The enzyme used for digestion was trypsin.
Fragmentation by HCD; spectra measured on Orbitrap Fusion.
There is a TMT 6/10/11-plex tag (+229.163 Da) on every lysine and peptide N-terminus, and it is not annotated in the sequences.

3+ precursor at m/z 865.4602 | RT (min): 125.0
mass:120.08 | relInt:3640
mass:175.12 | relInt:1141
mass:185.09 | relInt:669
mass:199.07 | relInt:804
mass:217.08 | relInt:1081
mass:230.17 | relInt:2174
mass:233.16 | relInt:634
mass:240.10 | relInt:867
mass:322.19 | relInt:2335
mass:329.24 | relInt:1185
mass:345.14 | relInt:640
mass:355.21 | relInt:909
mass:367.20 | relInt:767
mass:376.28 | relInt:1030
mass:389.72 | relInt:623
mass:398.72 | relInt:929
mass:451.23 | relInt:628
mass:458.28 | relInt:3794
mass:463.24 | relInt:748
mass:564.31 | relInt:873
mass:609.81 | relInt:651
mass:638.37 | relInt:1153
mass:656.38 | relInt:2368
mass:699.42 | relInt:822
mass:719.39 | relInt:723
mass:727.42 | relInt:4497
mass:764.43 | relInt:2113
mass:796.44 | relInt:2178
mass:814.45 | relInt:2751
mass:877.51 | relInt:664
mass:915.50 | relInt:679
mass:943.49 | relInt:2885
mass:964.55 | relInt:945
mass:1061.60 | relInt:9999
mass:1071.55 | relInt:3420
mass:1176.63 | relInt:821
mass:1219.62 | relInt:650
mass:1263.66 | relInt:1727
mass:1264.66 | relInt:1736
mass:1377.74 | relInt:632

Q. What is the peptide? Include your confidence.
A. VEPTASEQFLSDPSISIIEFR - 99%

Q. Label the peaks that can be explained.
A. 120.08 [immonium F], 175.12 [y1], 185.09 [int PS], 199.07 [int SE-H2O], 217.08 [int SE], 230.17 [cleaved tag], 322.19 [y2], 329.24 [b1], 345.14 [int SEQ], 451.23 [y3], 458.28 [b2], 564.31 [y4], 638.37 [b4-H2O], 656.38 [b4], 699.42 [a5], 727.42 [b5], 764.43 [y6], 796.44 [b6-H2O], 814.45 [b6], 877.51 [y7], 915.50 [a7], 943.49 [b7], 964.55 [y8], 1061.60 [y9], 1071.55 [b8], 1176.63 [y10], 1263.66 [y11], 1264.66 [y11 isotope]

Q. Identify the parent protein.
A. Serine/threonine-protein kinase Wnk (Wnk, M9PGC5), residues 737 to 757.